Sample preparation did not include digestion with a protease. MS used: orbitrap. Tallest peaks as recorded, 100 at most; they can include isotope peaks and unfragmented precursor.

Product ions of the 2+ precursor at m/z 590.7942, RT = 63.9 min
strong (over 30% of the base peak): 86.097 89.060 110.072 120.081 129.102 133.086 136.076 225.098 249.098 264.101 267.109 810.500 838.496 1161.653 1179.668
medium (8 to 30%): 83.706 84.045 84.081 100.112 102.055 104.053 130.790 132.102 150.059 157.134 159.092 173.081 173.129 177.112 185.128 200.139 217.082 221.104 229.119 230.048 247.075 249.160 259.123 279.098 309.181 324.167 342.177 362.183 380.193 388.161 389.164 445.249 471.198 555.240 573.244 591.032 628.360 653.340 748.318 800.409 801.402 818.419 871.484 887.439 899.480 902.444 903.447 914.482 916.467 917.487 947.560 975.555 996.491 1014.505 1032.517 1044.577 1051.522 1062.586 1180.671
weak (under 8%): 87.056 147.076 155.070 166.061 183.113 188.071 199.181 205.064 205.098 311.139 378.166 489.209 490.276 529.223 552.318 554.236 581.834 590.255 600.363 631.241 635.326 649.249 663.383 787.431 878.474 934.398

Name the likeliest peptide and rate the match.
  EHLKYFVNM - 99%

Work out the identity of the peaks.
110.07: imm(H)
86.10: imm(L/I)
136.08: imm(Y)
120.08: imm(F)
267.11: b(2)+
249.10: b(2)-H2O+
264.10: y(2)+
1014.51: b(8)-NH3+
899.48: b(7)-H2O+
84.08: imm(K-NH3)
104.05: imm(M)
380.19: b(3)+
653.34: b(5)-H2O+
247.08: y(2)-NH3+
150.06: y(1)+
818.42: b(6)+
914.48: y(7)+
801.40: y(6)+
917.49: b(7)+
84.05: imm(E-H2O)
362.18: b(3)-H2O+
102.06: a(1)+
800.41: b(6)-H2O+
87.06: imm(N)
552.32: internal LKYF
490.28: b(4)-H2O+

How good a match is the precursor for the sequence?
From the calculated m/z, 590.7946, an error of -0.7 ppm follows.

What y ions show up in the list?
y1, y2, y6 and y7.

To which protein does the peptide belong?
5'-3' exoribonuclease 1 (XRN1, Q8IZH2), residues 145 to 153.